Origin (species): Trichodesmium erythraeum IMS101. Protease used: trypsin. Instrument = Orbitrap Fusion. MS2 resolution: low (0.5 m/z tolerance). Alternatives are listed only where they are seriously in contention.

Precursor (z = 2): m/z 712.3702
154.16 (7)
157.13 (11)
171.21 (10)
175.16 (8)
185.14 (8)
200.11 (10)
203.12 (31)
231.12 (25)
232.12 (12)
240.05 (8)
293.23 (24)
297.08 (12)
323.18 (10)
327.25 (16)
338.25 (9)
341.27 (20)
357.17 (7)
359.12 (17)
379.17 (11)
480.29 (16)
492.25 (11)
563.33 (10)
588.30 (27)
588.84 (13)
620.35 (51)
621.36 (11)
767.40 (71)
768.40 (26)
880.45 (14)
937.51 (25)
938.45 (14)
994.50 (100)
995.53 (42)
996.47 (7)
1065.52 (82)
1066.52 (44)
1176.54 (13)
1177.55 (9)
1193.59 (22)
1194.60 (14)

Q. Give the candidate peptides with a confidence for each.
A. TEQAGGLFGALFGR
Match probability: 99%

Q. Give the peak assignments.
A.
y1-H2O 157.13
y1 175.16
a2 203.12
b2 231.12
y2 232.12
b3 359.12
y3 379.17
y4 492.25
y5 563.33
y6 620.35
y6 M+1 621.36
y7 767.40
y7 M+1 768.40
y8 880.45
y9 937.51
y9 M+1 938.45
y10 994.50
y10 M+1 995.53
y11 1065.52
y11 M+1 1066.52
y12-NH3 1176.54
y12-NH3 M+1 1177.55
y12 1193.59
y12 M+1 1194.60

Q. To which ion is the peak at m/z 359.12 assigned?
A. Peak m/z 359.12 -> b3: the first 3 residues (TEQ), charge 1+.

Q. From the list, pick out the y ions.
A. y1, y2, y3, y4, y5, y6, y7, y8, y9, y10, y11 and y12.